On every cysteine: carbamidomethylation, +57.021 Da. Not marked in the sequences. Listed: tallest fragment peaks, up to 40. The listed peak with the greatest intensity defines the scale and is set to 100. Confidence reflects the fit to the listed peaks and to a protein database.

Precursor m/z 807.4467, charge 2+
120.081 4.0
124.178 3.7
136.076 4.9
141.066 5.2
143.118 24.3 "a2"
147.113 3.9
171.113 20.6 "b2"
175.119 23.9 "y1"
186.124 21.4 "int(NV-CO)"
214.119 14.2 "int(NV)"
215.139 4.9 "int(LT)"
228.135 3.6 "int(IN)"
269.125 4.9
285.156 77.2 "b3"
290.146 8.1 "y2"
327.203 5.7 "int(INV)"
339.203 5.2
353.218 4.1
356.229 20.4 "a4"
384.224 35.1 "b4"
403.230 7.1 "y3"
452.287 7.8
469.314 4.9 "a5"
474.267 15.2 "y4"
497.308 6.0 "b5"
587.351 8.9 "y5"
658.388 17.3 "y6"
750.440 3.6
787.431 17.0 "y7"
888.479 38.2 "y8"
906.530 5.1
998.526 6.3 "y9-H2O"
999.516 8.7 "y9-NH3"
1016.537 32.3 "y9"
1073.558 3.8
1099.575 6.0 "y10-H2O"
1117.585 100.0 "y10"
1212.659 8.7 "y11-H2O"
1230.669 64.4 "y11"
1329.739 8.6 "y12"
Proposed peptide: GINVLTQTEALAIDR
P(correct): 99%
Elemental formula: C69H120N20O24
Precursor error: +0.3 ppm
Matched intensity: 92%
Order not shown by the fragments: G1-I2

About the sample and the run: The protein sample was treated with trypsin for digestion. Mass spectrometer Orbitrap Exploris 480, fragmentation HCD.